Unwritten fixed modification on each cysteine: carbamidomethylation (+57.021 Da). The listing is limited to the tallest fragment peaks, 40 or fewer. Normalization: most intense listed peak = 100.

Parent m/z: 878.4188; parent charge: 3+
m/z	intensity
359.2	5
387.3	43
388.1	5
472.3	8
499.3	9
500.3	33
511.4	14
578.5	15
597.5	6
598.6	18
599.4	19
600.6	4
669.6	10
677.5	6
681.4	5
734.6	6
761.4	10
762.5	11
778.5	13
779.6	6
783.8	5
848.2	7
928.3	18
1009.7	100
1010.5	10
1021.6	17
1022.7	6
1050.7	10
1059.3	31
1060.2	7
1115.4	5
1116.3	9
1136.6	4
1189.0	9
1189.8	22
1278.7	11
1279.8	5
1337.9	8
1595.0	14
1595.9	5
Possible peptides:
- QQFLVYCEIDGSGN(deam)GWTVFQKR (prob. 98%)
Modifications: deamidation on N14
Precursor mass error: -1.3 ppm
Matched intensity: 80%
Residues whose order the peaks leave open: F3-L4, I9-D10, G11-S12, G15-W16, T17-V18, F19-R22
Fragment ions: y17²⁺ = 1009.7 | b3-NH3 = 387.3 | b4-NH3 = 500.3 | y18²⁺ = 1059.3 | b5-NH3 = 599.4 | y16²⁺ = 928.3 | b5-H2O = 598.6 | y8 = 1021.6 | y4 = 578.5 | y8²⁺ = 511.4 | y6 = 778.5 | b6-NH3 = 762.5 | b10-H2O = 1278.7 | y12²⁺ = 669.6 | b8-H2O or y18-NH3²⁺ = 1050.7 | b6-H2O or y6-NH3 = 761.4 | y20²⁺ = 1189.0 | b4-H2O = 499.3 | y12 = 1337.9 | y15²⁺ = 848.2 | y10²⁺ = 597.5 | y8 isotope = 1022.7 | y14²⁺ = 783.8 | b10-H2O isotope = 1279.8 | b3-NH3 isotope = 388.1 | b5-NH3 isotope = 600.6 | y9 = 1136.6

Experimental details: The sample under study is from Ovis aries. Sample conditions: strain: Ile-de-France; material: granulosa cells from preovulatory follicles; fraction: gel band 1. Enzymatic digestion was performed using trypsin. The peptides were measured on LTQ Orbitrap Velos. Low-resolution MS/MS; allow 0.5 m/z on fragment masses.